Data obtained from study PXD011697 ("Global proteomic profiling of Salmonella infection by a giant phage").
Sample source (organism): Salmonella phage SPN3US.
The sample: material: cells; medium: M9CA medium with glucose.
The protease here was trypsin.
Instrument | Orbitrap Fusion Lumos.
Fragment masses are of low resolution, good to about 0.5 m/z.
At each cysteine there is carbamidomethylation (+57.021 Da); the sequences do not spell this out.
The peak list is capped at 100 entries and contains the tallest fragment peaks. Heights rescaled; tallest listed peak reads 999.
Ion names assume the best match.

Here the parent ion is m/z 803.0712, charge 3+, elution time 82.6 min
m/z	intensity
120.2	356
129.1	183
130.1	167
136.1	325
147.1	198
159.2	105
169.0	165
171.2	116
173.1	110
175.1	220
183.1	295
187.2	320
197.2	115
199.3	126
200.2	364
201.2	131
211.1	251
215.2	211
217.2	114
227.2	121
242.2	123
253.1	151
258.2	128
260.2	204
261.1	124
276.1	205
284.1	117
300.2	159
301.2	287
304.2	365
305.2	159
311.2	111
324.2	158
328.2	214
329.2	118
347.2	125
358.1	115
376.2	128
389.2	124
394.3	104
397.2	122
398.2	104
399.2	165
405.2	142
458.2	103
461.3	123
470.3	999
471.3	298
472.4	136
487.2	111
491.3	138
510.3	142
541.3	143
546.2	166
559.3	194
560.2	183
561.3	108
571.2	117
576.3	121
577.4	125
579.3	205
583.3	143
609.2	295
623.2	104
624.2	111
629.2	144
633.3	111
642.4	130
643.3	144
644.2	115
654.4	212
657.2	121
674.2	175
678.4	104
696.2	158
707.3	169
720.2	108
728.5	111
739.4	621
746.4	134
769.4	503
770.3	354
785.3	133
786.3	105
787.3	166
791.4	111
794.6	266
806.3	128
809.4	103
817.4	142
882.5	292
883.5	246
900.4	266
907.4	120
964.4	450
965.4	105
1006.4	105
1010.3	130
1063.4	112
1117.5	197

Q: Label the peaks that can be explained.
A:
- y1, 147.1
- y2, 260.2
- y3^2+, 187.2
- y4, 470.3
- y5, 583.3
- y6, 654.4
- y7, 769.4
- y8, 882.5
- b2, 200.2
- b3, 328.2
- b4, 399.2
- b5, 546.2
- b6, 674.2
- b7, 787.3
- y1-H2O, 129.1
- y2-H2O, 242.2
- b6-NH3, 657.2
- a3, 300.2
- imm Y, 136.1
- y4 13C, 471.3

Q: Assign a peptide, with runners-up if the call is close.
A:
- AQQAM(ox)QLM(ox)QEGNYIDALPLLK	99%

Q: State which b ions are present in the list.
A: b2, b3, b4, b5, b6 and b7.